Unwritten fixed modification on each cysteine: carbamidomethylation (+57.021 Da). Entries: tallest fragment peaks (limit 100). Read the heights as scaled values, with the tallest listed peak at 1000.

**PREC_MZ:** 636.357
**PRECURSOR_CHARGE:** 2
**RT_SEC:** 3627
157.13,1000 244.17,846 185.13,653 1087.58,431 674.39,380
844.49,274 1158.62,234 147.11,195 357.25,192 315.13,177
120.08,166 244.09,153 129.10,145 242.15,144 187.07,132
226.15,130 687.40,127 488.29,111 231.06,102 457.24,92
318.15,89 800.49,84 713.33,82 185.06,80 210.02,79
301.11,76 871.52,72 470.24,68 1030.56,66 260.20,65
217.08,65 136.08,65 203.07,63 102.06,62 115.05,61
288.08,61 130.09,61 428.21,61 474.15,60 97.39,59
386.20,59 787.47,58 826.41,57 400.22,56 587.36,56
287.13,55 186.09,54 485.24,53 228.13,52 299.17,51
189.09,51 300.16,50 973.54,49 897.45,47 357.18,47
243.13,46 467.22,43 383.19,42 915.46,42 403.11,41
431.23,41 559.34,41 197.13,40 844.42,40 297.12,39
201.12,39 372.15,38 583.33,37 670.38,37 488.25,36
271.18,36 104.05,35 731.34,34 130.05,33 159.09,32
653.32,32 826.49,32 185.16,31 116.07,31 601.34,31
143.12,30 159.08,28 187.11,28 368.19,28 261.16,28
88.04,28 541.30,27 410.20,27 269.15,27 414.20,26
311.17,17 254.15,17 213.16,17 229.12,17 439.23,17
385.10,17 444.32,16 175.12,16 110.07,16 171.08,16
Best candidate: IAGGEGISVMLPK
Match probability: 99%
Formula: C56H98N14O17S; Calculated mass: 1270.6955 Da; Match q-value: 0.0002; Organism: Porites lobata; Observed mass: 1270.699 Da
Ion assignments: 102.06 [Imm-E], 104.05 [Imm-M], 115.05 [int GG], 129.10 [y1-H2O], 130.09 [y1-NH3], 147.11 [y1], 157.13 [a2], 159.08 [int GE-CO], 185.13 [b2], 186.09 [int AGG], 187.07 [int GE], 187.11 [int SV], 201.12 [int IS], 226.15 [y2-H2O], 242.15 [b3], 244.09 [int GGE], 244.17 [y2], 271.18 [a4], 299.17 [b4], 300.16 [int EGI], 301.11 [int GGEG], 315.13 [int AGGE], 318.15 [int SVM], 357.18 [int GEGI], 357.25 [y3], 400.22 [a5], 410.20 [b5-H2O], 428.21 [b5], 431.23 [int ISVM], 457.24 [a6], 467.22 [b6-H2O], 485.24 [b6], 488.29 [y4], 587.36 [y5], 674.39 [y6], 787.47 [y7], 826.49 [y8-H2O], 844.49 [y8], 897.45 [b10-H2O], 915.46 [b10], 973.54 [y9], 1030.56 [y10], 1087.58 [y11], 1158.62 [y12]

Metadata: This sample is of Porites lobata origin. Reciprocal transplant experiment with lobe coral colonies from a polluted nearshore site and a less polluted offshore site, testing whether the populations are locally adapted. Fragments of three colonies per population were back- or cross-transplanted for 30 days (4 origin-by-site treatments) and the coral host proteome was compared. Sample conditions: material: coral fragment; extract: host S9 post-mitochondrial protein fraction, tryptic digest. Digestion protease: trypsin. Instrument used: Q Exactive. Fragmentation used: HCD.